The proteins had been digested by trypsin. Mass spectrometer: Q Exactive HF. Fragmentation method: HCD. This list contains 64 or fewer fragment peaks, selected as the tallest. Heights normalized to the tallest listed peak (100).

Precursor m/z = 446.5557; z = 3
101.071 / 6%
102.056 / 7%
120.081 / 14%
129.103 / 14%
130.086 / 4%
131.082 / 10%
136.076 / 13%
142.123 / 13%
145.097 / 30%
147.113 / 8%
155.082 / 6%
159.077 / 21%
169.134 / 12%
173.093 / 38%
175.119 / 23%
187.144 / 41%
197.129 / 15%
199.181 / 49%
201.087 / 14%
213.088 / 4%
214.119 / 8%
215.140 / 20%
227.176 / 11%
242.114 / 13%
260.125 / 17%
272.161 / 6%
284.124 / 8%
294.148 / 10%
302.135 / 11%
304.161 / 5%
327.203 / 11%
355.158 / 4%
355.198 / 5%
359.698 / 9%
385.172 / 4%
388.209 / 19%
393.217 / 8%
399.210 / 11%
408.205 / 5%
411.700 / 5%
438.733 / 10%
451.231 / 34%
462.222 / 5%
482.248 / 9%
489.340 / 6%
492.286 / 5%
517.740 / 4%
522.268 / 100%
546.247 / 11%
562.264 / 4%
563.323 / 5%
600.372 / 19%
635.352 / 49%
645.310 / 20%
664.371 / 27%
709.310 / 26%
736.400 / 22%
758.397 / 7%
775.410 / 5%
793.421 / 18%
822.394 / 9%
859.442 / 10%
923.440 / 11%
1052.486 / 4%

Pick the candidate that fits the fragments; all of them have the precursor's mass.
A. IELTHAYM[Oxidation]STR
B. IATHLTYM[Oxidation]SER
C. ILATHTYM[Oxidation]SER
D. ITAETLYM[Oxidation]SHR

D, i.e. ITAETLYM[Oxidation]SHR. Looking at matched b and y ions, we get 1 for A, 3 for B, 3 for C and 12 for D.

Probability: 0.99
Assignments: 102.056 [imm(E)] | 136.076 [imm(Y)] | 175.119 [y1] | 187.144 [a2] | 197.129 [b2-H2O] | 215.140 [b2] | 284.124 [internal TAE-H2O] | 302.135 [internal TAE] | 355.158 [y5++] | 399.210 [y3] | 411.700 [y6++] | 462.222 [y7++] | 482.248 [y4-CH4SO] | 517.740 [y8-H2O++] | 546.247 [y4] | 562.264 [y9++] | 645.310 [y5-CH4SO] | 709.310 [y5] | 758.397 [y6-CH4SO] | 822.394 [y6] | 859.442 [y7-CH4SO] | 923.440 [y7] | 1052.486 [y8]